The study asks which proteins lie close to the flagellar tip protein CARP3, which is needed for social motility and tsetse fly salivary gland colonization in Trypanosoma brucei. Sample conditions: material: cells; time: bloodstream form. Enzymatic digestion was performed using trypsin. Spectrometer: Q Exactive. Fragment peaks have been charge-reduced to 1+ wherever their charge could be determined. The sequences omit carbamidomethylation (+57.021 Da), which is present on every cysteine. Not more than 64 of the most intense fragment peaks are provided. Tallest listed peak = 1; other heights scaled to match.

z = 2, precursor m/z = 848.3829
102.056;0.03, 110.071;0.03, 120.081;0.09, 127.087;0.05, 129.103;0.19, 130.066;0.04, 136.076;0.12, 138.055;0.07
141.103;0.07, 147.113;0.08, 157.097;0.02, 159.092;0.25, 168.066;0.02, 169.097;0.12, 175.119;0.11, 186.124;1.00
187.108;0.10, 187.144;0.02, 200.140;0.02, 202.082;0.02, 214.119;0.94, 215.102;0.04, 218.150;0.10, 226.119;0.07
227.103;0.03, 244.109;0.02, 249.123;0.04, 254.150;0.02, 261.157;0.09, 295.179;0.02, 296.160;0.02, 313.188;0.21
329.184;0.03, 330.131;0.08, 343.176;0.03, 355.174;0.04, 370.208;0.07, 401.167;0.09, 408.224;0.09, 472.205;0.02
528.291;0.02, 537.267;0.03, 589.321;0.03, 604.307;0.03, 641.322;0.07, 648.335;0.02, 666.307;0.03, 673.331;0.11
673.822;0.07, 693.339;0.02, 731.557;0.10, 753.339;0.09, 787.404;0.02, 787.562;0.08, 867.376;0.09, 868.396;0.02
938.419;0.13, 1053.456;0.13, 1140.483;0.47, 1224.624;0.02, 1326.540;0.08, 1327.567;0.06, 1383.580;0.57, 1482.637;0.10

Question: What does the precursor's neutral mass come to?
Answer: Take the m/z, subtract 1.00728, multiply what remains by 2, and you get 1694.751 Da.

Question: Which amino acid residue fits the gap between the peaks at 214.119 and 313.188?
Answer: Subtraction gives 99.069, which matches the residue mass of valine (V) (99.068).

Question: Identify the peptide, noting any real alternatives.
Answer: NVVGWSDANSEEFNK
Probability correct: 99%

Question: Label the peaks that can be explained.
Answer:
186.124	a2
214.119	b2
1383.580	y12
1140.483	y10
159.092	W immonium
313.188	b3
129.103	y1-H2O
938.419	y8
1053.456	y9
1482.637	y13
867.376	y7
261.157	y2
753.339	y6
408.224	y3
120.081	F immonium
147.113	y1
1326.540	y11
370.208	b4
666.307	y5
537.267	y4
343.176	internal-VGW
102.056	E immonium
244.109	internal-GW
296.160	b3-NH3
157.097	internal-VG
202.082	internal-NS
295.179	b3-H2O

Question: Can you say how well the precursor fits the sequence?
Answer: We calculate m/z 848.3841, so the error is -1.4 ppm.